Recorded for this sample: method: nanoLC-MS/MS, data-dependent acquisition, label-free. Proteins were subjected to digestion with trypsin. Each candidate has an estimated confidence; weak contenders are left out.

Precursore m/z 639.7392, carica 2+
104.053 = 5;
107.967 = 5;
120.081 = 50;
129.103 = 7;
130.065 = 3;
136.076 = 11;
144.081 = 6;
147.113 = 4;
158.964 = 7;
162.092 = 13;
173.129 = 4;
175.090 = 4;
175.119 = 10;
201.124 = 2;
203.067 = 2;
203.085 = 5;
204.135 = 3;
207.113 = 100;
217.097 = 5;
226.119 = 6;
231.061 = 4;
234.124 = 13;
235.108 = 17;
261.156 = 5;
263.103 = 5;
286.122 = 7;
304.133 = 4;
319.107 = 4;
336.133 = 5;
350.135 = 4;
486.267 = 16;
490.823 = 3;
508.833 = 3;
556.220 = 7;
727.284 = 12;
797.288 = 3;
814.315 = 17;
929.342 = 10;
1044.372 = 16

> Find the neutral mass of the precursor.
1277.464 Da, from (m/z − 1.00728) × 2.

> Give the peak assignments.
ion	m/z
Imm-F	120.081
Imm-Y	136.076
y1	175.119
internal DS	203.067
a2	207.113
b2-H2O	217.097
internal DD	231.061
b2	235.108
internal FD	263.103
b3	350.135
y6	727.284
y7-NH3	797.288
y7	814.315
y8	929.342
y9	1044.372

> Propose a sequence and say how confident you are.
SFDDSGN[+0.9840]GYC[+57.0215]R 90%

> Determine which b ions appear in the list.
b2 and b3.

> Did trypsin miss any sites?
No.